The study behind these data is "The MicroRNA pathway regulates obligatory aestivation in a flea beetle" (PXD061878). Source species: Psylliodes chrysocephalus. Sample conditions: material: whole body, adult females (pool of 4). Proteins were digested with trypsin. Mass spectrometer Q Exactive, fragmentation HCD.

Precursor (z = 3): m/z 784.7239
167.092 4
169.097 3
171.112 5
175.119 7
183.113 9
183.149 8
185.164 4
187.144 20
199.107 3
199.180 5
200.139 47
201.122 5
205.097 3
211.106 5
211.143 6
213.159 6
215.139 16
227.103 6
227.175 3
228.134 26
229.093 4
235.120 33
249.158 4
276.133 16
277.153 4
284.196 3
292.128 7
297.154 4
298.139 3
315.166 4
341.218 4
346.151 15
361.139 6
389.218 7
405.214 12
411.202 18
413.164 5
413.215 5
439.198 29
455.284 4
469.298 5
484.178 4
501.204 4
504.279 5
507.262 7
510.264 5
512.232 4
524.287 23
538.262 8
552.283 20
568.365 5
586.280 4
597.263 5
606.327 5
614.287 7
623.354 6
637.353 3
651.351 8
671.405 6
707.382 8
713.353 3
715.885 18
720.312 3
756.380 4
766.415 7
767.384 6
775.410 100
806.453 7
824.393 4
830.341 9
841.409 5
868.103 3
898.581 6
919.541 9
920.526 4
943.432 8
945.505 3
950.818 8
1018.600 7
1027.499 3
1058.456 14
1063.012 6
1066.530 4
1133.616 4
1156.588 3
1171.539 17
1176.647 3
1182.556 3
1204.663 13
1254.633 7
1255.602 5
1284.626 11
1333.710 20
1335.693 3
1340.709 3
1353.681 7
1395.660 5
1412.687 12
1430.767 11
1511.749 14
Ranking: {"NLSANNNIVQIIDIC(cam)QEHEK": 0.99}
PTMs: carbamidomethylation on C15
Elemental formula: C98H162N30O35S
Theoretical neutral mass: 2351.1540 Da
Matched intensity: 25%
Backbone bonds with an ion: 11 of 19
Protein: RNA helicase (PSYICH_LOCUS13022, A0A9P0GH16)
Protein's organism: Psylliodes chrysocephalus
Observed mass: 2351.150 Da
Ion assignments: 413.215 (y3), 830.341 (y6), 943.432 (y7), 1058.456 (y8), 1171.539 (y9), 586.280 (y9(2+)), 1284.626 (y10), 1412.687 (y11), 1511.749 (y12), 756.380 (y12(2+)), 1063.012 (y18(2+)), 228.134 (b2), 315.166 (b3), 614.287 (b6), 841.409 (b8), 1395.660 (y11-17), 211.106 (b2-17), 297.154 (b3-18), 298.139 (b3-17), 597.263 (b6-17), 824.393 (b8-17), 200.139 (a2), 341.218 (internal IVQ), 455.284 (internal IIDI)